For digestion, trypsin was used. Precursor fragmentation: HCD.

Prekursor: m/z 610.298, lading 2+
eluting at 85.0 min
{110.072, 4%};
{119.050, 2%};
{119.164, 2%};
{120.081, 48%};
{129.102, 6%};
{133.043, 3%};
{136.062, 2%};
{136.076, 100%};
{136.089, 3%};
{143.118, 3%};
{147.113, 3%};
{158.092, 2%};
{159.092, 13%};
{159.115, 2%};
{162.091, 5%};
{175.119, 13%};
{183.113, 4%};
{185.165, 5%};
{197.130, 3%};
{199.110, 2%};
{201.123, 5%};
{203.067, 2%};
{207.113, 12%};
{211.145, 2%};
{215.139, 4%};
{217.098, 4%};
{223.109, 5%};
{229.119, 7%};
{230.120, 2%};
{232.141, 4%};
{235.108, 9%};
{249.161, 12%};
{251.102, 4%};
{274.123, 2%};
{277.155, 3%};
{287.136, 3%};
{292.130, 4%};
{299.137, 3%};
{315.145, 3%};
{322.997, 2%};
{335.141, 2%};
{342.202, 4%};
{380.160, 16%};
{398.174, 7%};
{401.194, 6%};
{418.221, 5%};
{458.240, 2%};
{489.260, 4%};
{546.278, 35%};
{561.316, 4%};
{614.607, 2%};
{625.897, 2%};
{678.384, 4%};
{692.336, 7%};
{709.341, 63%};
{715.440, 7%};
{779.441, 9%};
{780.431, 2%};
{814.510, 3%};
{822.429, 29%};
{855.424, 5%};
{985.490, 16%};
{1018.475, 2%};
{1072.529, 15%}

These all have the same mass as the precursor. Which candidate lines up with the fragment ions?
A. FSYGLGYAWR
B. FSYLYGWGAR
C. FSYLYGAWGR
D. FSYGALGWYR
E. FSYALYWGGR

C.

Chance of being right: 99%
Peak labels: 120.081 = imm(F); 136.076 = imm(Y); 158.092 = y1-NH3+; 159.092 = imm(W); 175.119 = y1+; 207.113 = a2+; 217.098 = b2-H2O+; 223.109 = int. SY-CO; 232.141 = y2+; 235.108 = b2+; 249.161 = int. YL-CO; 251.102 = int. SY; 277.155 = int. YL; 292.130 = int. YGA; 315.145 = int. GAW; 380.160 = b3-H2O+; 398.174 = b3+; 401.194 = y3-NH3+; 418.221 = y3+; 489.260 = y4+; 546.278 = y5+; 709.341 = y6+; 822.429 = y7+; 985.490 = y8+; 1072.529 = y9+